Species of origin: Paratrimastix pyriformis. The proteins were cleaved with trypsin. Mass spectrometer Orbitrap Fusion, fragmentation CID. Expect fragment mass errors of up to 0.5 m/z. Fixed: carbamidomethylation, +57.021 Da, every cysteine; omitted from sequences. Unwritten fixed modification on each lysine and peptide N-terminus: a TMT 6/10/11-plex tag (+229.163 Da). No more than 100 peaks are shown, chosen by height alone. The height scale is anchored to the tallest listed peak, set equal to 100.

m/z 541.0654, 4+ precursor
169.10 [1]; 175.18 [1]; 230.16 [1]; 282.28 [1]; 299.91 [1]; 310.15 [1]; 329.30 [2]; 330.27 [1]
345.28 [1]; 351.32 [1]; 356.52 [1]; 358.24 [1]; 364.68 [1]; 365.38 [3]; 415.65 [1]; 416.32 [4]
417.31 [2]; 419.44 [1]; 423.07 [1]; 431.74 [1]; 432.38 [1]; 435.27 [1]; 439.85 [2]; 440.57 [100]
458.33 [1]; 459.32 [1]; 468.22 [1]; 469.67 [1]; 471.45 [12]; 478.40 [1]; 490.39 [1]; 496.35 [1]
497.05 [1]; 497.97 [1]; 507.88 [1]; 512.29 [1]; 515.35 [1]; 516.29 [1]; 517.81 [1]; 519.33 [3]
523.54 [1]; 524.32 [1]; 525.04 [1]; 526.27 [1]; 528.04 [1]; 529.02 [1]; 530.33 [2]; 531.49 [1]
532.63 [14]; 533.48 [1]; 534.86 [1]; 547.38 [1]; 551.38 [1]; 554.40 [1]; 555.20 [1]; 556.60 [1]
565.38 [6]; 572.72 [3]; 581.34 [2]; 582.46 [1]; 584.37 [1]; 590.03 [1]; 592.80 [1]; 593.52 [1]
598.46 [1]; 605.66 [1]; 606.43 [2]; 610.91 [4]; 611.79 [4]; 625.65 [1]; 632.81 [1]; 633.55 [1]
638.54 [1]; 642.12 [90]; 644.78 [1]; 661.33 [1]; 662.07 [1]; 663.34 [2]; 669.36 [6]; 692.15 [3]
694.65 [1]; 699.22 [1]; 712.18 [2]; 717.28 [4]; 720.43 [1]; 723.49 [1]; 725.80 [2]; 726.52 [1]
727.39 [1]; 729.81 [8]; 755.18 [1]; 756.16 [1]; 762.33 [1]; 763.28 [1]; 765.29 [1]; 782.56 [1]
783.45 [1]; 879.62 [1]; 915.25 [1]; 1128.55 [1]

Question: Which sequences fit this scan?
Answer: GATNRPDILDPAILRPGR
Estimated confidence: confident

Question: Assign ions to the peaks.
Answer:
y8(2+): 440.57
y11(2+): 610.91
y14(3+): 530.33
b5(2+): 365.38
b7(2+): 471.45
b10(2+): 642.12
b15(3+): 611.79